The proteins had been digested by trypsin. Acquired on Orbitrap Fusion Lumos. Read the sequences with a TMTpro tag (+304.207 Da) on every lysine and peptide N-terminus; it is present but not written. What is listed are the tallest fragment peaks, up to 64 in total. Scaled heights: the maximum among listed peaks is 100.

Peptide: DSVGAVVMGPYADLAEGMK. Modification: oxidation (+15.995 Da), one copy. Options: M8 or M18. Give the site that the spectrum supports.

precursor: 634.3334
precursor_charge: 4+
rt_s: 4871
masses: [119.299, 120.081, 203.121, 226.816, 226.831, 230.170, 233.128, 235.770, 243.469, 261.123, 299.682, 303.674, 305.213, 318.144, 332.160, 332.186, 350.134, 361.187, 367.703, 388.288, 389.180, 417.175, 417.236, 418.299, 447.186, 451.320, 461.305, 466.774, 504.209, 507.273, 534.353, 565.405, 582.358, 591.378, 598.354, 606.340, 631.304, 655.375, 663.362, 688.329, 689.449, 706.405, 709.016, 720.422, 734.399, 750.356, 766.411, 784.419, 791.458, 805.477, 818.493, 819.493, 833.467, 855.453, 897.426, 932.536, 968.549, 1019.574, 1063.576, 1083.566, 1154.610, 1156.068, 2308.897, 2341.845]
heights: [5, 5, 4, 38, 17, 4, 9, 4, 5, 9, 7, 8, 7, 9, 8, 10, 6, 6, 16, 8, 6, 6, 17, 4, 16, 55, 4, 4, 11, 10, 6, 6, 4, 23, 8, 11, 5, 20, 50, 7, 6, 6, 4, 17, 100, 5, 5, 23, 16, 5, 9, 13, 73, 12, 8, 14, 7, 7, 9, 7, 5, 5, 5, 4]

The site turns out to be M18: DSVGAVVMGPYADLAEGM[+15.9949]K. Judged by y3 at 655.375, y4 at 784.419 and y5 at 855.453, the fit is to M18 and not to M8.

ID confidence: very strong
Explained peaks: 451.32 y1, 598.35 y2, 299.68 y2^2, 655.38 y3, 784.42 y4, 855.45 y5, 1083.57 y7, 1154.61 y8, 507.27 b2, 606.34 b3, 663.36 b4, 734.40 b5, 833.47 b6, 932.54 b7, 1063.58 b8, 534.35 y2-64, 591.38 y3-64, 720.42 y4-64, 766.41 y4-18, 791.46 y5-64, 1019.57 y7-64, 706.41 a5, 805.48 a6, 233.13 int(PY-28), 261.12 int(PY), 318.14 int(GPY), 332.16 int(PYA), 350.13 int(YAD), 389.18 int(GPYA), 447.19 int(PYAD), 631.30 int(PYADLA), 305.21 intact tag